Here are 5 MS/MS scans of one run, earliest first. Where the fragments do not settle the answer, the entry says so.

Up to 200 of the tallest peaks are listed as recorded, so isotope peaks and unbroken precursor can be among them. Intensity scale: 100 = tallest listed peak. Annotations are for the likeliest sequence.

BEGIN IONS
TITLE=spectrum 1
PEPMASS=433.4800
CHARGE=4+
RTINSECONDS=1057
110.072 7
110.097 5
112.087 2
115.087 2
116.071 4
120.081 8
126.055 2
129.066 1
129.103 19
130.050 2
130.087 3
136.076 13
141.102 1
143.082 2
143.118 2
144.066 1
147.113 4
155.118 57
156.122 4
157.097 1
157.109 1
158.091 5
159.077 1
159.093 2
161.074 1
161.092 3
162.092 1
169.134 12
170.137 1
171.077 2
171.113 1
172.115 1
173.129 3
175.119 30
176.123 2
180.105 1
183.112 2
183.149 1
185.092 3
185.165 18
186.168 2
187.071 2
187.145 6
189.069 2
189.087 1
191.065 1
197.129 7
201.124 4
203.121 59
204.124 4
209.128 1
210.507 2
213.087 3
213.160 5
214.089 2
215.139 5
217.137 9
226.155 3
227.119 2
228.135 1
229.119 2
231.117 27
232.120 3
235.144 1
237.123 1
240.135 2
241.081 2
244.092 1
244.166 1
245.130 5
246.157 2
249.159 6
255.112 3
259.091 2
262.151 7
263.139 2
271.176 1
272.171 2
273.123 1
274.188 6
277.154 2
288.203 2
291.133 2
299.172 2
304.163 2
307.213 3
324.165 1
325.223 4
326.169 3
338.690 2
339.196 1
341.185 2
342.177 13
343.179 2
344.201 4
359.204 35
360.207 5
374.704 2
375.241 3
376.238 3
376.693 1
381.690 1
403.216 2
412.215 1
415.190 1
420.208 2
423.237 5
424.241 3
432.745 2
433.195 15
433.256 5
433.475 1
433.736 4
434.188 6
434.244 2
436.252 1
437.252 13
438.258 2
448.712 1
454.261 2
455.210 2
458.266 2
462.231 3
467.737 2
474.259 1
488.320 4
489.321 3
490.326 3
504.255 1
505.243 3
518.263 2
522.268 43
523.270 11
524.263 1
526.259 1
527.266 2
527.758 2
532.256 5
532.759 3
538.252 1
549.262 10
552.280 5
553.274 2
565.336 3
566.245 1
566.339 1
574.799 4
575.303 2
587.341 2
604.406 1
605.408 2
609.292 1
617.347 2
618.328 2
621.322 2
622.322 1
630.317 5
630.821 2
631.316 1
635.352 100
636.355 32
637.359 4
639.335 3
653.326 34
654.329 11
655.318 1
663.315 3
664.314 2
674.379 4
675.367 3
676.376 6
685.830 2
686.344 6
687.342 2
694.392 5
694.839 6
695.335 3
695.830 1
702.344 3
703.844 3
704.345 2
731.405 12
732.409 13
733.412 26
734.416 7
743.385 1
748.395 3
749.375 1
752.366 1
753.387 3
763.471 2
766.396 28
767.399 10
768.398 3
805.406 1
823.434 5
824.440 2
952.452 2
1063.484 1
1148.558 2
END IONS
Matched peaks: nothing assigned
Proposed sequence: unknown

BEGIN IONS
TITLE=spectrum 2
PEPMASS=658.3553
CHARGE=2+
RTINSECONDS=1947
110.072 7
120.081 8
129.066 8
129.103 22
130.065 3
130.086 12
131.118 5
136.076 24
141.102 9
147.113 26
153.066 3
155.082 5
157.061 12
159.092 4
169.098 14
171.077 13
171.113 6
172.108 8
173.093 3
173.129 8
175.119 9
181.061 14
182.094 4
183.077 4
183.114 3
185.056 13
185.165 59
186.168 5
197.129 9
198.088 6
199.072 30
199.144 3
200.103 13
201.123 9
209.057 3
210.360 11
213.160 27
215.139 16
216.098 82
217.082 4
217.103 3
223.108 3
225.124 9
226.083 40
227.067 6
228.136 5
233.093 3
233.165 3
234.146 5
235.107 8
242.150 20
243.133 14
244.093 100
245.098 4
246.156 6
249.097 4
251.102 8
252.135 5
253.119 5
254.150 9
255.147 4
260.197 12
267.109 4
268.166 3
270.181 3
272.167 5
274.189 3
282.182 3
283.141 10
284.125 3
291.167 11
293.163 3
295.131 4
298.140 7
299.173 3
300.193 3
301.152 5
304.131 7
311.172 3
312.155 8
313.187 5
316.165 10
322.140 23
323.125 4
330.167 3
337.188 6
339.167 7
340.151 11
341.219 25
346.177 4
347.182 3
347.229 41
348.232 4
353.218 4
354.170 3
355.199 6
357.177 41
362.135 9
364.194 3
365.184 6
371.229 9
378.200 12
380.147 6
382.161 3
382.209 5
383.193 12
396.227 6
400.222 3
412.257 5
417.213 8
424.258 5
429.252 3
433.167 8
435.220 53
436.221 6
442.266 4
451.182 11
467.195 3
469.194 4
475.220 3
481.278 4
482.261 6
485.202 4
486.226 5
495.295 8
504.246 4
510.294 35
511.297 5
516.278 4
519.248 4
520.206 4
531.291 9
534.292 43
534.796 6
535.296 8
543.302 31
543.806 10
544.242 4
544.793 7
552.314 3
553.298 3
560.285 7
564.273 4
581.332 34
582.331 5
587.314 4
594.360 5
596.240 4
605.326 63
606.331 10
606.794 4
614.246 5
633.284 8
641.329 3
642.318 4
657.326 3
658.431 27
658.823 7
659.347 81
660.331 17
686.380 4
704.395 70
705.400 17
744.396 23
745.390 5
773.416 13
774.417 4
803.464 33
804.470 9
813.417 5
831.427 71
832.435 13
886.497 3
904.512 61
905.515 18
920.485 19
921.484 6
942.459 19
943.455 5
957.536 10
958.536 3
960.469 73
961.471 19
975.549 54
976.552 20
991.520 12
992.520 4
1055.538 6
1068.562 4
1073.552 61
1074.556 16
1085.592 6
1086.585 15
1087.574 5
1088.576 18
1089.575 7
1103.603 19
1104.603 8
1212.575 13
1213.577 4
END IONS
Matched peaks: 147.113 -> y1 +K, 234.146 -> y2 +S, 291.167 -> y3 +G, 378.200 -> y4 +S, 435.220 -> y5 +G, 605.326 -> y7 +GI, 831.427 -> y9 +PE, 129.103 -> y1-H2O, 130.086 -> y1-NH3, 417.213 -> y5-H2O, 587.314 -> y7-H2O, 813.417 -> y9-H2O, 942.459 -> y11-NH3, 1055.538 -> y12-NH3, 396.227 -> b4-NH3, 920.485 -> b10-NH3, 436.221 -> y5 iso1, 606.331 -> y7 iso1, 832.435 -> y9 iso1, 921.484 -> b10-NH3 iso1, 943.455 -> y11-NH3 iso1
Proposed sequence: KNLGAPEGIGSGSK as its M+1 isotope (confidence 0.95)
Elemental formula: C55H95N17O20; Explained intensity: 15%; Backbone bonds with an ion: 7 of 13

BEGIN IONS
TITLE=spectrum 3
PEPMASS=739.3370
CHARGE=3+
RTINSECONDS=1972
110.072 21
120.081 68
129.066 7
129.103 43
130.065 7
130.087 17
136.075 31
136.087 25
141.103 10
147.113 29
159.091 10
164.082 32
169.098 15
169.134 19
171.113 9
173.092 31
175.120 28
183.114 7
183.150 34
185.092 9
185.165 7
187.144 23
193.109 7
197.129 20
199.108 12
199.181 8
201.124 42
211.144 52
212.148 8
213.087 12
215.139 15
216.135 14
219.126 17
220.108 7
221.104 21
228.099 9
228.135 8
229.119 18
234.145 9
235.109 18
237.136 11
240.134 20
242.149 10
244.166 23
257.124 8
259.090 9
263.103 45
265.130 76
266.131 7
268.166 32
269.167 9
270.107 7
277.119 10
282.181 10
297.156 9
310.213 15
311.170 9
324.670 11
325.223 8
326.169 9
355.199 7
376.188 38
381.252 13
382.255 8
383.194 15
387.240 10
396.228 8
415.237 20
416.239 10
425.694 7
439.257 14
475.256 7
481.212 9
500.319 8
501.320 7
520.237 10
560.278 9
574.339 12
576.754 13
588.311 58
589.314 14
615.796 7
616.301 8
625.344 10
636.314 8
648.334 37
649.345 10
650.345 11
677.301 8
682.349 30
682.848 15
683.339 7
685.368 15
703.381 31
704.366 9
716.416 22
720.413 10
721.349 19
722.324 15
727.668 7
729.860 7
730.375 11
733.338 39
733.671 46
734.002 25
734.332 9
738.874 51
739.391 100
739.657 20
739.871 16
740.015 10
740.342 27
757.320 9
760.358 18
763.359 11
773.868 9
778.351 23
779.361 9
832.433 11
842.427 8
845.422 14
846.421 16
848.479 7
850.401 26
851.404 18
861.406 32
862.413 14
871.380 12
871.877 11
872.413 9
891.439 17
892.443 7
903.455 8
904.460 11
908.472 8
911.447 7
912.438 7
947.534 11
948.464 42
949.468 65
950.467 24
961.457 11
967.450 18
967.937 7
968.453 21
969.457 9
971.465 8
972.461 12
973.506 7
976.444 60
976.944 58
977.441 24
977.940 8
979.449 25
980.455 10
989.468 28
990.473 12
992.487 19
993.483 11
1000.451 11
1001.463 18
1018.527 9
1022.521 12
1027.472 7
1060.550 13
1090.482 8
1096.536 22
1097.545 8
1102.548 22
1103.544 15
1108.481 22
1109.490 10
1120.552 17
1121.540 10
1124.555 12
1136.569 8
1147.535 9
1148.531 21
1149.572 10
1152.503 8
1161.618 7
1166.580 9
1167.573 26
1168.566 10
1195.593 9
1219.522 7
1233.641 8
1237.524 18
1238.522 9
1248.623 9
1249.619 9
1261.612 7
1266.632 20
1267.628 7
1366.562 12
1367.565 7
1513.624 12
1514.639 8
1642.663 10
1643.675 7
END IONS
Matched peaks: 520.237 -> y4, 648.334 -> y5 +K, 324.670 -> y5++, 763.359 -> y6 +D, 850.401 -> y7 +S, 425.694 -> y7++, 979.449 -> y8 +E, 1108.481 -> y9 +E, 1237.524 -> y10 +E, 1366.562 -> y11 +E, 1513.624 -> y12 +F, 757.320 -> y12++, 1642.663 -> y13 +E, 871.380 -> y14++ +V, 976.444 -> y16++ +PL, 164.082 -> b1 +(+26)-H, 265.130 -> b2 +T, 574.339 -> b5 +PLV, 703.381 -> b6 +E, 481.212 -> y8-H2O++, 1090.482 -> y9-H2O, 1219.522 -> y10-H2O, 967.450 -> y16-H2O++, 967.937 -> y16-NH3++, 685.368 -> b6-H2O, 832.433 -> b7-H2O, 136.087 -> a1, 237.136 -> a2, 733.338 -> parent-H2O+++, 310.213 -> int(PLV), 376.188 -> int(VEF), 439.257 -> int(PLVE), 110.072 -> imm(H), 120.081 -> imm(F), 266.131 -> b2 iso1, 733.671 -> parent-H2O+++ iso1, 734.002 -> parent-H2O+++ iso2, 734.332 -> parent-H2O+++ iso3, 851.404 -> y7 iso1, 871.877 -> y14++ iso1, 976.944 -> y16++ iso1, 977.441 -> y16++ iso2, 977.940 -> y16++ iso3, 980.455 -> y8 iso1, 1109.490 -> y9 iso1, 1238.522 -> y10 iso1, 1367.565 -> y11 iso1, 1514.639 -> y12 iso1, 1643.675 -> y13 iso1
Proposed sequence: (+26)-HTPLVEFEEEESDKRESE (confidence 0.85)
Precursor mass error: -1.1 ppm; Explained intensity: 30%; Backbone bonds with an ion: 13 of 17

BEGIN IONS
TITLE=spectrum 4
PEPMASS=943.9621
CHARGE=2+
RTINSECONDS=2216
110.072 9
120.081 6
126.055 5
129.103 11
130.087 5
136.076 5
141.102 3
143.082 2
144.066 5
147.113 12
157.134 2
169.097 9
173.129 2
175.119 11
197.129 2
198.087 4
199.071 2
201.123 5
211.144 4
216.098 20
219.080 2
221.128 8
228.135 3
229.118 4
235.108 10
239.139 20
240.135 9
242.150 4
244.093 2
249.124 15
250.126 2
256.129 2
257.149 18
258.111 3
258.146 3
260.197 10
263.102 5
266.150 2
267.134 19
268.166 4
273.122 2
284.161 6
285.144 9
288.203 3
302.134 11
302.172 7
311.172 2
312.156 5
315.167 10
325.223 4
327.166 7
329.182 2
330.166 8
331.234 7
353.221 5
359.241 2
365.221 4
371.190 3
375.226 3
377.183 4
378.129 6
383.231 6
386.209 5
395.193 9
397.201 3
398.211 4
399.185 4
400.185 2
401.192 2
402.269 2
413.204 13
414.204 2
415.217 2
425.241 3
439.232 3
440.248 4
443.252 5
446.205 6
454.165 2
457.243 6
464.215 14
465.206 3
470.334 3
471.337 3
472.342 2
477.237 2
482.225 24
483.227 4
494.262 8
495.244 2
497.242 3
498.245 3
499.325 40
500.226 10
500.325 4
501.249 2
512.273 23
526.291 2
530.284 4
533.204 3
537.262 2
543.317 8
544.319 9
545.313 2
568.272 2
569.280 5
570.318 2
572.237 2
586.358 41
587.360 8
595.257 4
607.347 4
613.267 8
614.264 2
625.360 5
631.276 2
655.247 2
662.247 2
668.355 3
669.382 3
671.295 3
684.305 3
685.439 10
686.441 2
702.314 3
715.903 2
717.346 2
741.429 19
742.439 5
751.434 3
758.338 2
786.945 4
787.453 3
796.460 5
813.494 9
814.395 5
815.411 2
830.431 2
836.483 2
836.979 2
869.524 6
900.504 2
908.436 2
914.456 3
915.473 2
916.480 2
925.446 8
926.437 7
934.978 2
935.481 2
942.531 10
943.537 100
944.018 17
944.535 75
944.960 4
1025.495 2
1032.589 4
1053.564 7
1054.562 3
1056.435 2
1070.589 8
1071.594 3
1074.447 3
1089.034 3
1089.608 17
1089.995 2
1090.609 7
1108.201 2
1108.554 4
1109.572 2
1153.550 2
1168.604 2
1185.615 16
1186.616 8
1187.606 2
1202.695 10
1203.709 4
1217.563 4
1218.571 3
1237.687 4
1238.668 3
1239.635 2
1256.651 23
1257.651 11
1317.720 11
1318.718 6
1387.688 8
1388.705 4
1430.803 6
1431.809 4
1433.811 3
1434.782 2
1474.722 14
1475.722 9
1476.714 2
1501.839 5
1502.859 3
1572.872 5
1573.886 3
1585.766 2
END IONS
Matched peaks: 147.113 -> y1 +K, 260.197 -> y2 +I, 331.234 -> y3 +A, 402.269 -> y4 +A, 499.325 -> y5 +P, 586.358 -> y6 +S, 813.494 -> y8 +QV, 1070.589 -> y10 +QE, 1185.615 -> y11 +D, 1256.651 -> y12 +A, 1387.688 -> y13 +M, 1474.722 -> y14 +S, 285.144 -> b2 +(ac)-EL, 413.204 -> b3 +Q, 631.276 -> b5 +SM, 702.314 -> b6 +A, 1074.447 -> b9 +DQE, 129.103 -> y1-H2O, 130.087 -> y1-NH3, 796.460 -> y8-NH3, 1053.564 -> y10-NH3, 1239.635 -> y12-NH3, 1585.766 -> y15-NH3, 267.134 -> b2-H2O, 395.193 -> b3-H2O, 482.225 -> b4-H2O, 613.267 -> b5-H2O, 684.305 -> b6-H2O, 1056.435 -> b9-H2O, 144.066 -> a1, 257.149 -> a2, 240.135 -> int(PAA), 256.129 -> int(SPA), 266.150 -> int(VSP-H2O), 284.161 -> int(VSP), 311.172 -> int(LQS-H2O), 315.167 -> int(QVS), 327.166 -> int(SPAA), 329.182 -> int(LQS), 353.221 -> int(PAAI), 414.204 -> b3 iso1, 483.227 -> b4-H2O iso1, 500.325 -> y5 iso1, 587.360 -> y6 iso1, 1054.562 -> y10-NH3 iso1, 1071.594 -> y10 iso1, 1186.616 -> y11 iso1, 1257.651 -> y12 iso1, 1475.722 -> y14 iso1, 1476.714 -> y14 iso2
Proposed sequence: (ac)-ELQSMADQEQVSPAAIK (confidence 0.55)

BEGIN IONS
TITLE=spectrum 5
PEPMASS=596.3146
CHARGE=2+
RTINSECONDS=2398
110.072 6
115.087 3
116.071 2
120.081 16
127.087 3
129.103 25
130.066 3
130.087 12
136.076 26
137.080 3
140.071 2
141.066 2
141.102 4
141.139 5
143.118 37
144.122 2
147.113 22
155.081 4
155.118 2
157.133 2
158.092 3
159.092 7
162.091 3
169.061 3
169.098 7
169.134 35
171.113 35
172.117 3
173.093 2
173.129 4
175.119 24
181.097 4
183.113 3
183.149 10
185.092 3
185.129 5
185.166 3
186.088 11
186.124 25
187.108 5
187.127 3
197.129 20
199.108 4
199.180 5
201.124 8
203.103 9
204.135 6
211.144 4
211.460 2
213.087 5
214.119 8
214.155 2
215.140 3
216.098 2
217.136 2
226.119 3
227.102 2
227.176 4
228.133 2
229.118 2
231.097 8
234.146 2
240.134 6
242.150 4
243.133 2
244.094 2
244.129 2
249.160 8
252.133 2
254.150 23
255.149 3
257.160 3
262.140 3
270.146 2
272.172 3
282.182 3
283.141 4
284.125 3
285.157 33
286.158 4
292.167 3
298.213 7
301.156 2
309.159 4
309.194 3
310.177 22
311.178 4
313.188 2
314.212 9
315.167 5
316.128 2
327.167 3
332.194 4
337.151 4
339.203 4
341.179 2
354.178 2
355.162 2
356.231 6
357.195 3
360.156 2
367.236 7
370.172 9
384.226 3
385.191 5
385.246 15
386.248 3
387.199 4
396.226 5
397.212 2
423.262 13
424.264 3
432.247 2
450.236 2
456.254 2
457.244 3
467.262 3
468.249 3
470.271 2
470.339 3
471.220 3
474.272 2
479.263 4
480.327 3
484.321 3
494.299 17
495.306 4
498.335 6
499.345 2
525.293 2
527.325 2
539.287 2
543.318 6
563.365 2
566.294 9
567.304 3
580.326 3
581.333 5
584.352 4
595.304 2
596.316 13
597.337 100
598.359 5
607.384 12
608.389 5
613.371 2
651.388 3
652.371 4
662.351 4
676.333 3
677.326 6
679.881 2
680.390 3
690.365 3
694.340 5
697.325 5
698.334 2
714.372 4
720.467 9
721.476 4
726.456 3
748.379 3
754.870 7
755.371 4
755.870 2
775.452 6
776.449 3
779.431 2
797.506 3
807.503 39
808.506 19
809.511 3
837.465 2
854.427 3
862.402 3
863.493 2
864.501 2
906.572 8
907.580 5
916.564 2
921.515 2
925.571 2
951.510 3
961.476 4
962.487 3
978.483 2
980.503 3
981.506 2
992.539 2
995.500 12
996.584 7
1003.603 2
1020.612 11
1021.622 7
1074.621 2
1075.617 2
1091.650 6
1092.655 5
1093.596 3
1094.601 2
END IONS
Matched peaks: 147.113 -> y1 +K, 204.135 -> y2 +G, 332.194 -> y3 +Q, 479.263 -> y4 +F, 566.294 -> y5 +S, 995.500 -> y9, 197.129 -> b2 +(+26)-VA, 254.150 -> b3 +G, 385.191 -> b4 +M, 129.103 -> y1-H2O, 130.087 -> y1-NH3, 186.124 -> y2-H2O, 187.108 -> y2-NH3, 315.167 -> y3-NH3, 677.326 -> y6-NH3, 169.134 -> a2, 357.195 -> a4, 596.316 -> parent++, 120.081 -> imm(F), 187.127 -> y2-H2O iso1
Proposed sequence: (+26)-VAGMLQSFQGK (confidence 0.90)
Precursor mass error: +2.4 ppm; Explained intensity: 20%; Backbone bonds with an ion: 8 of 10

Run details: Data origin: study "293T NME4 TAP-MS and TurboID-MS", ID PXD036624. Organism of origin: Homo sapiens. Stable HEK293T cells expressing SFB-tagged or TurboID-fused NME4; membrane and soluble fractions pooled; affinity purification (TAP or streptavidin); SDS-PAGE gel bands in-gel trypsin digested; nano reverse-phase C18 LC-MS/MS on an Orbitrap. The sample: strain: HEK293T; material: cells; treatment: bait: NME4. Protease: trypsin. Recorded with HCD fragmentation (instrument: Q Exactive HF).